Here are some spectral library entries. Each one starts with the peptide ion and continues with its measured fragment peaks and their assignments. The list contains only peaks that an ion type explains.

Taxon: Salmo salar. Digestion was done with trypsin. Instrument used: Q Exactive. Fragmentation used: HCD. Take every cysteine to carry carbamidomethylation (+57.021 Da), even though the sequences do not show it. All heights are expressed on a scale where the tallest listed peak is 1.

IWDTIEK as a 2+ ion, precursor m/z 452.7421
791.393  0.785 [y6]
605.314  1.000 [y5]
587.305  0.080 [y5-H2O]
498.234  0.108 [b4-H2O]
490.287  0.505 [y4]
459.205  0.086 [internal DTIE]
403.161  0.452 [internal WDT]
389.240  0.291 [y3]
387.690  0.081 [y6-NH3²⁺]
385.153  0.245 [internal WDT-H2O]
344.182  0.088 [internal TIE]
330.166  0.122 [internal DTI]
312.156  0.388 [internal DTI-H2O]
302.115  0.230 [internal WD]
300.170  0.223 [b2]
276.155  0.657 [y2]
272.176  0.589 [a2]
258.145  0.706 [y2-H2O]
243.133  0.130 [internal IE]
217.081  0.177 [internal DT]
215.139  0.164 [internal TI]
199.072  0.047 [internal DT-H2O]
197.128  0.058 [internal TI-H2O]
189.087  0.042 [internal DT-CO]
187.144  0.140 [internal TI-CO]
159.092  0.667 [imm(W)]
147.113  0.376 [y1]
130.086  0.183 [y1-NH3]
129.102  0.374 [y1-H2O]
Confidence: very high, 99%